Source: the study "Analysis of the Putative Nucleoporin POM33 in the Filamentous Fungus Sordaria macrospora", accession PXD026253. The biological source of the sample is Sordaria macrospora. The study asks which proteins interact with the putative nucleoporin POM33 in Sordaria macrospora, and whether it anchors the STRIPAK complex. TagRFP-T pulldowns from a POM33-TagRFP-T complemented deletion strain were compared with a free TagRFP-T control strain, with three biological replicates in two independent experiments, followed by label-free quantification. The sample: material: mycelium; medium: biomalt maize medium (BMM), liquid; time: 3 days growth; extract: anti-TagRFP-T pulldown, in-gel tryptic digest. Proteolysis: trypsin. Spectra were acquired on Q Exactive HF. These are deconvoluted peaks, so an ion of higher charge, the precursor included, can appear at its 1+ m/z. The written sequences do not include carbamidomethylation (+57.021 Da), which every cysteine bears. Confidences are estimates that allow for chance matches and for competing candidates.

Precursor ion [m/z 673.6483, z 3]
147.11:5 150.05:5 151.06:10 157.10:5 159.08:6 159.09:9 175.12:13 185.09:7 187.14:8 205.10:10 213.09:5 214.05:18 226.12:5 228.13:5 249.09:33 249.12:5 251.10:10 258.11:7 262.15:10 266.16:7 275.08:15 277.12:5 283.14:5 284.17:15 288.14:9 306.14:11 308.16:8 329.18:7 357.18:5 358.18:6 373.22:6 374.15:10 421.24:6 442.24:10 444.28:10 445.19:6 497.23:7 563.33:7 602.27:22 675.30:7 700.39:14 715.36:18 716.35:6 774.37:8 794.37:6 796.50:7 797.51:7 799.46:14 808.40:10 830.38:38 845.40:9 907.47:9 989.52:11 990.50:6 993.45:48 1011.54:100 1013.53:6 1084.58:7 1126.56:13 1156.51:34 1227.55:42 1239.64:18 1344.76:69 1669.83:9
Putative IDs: {"FGTINCVAYYDLCSAHK": "good, 90%"}
PTMs: only the fixed ones
Calculated monoisotopic mass: 2017.9026 Da
Intensity explained: 38%
From protein: Thioredoxin domain-containing protein (SMACR_01003, A0A8S8ZHF7)
Residues: 108-124
Taxon: Sordaria macrospora
Fragment matches:
y1: 147.11
b2: 205.10
y2-H2O: 266.16
y2: 284.17
b3-H2O: 288.14
b3: 306.14
internal-TIN: 329.18
y6^2: 358.18
internal-NCV: 374.15
y4: 442.24
internal-NCVA: 445.19
y8^2: 497.23
y5: 602.27
b6-H2O: 675.30
y6: 715.36
b7-H2O: 774.37
y7: 830.38
b8-H2O: 845.40
y8: 993.45
y9: 1156.51
y10: 1227.55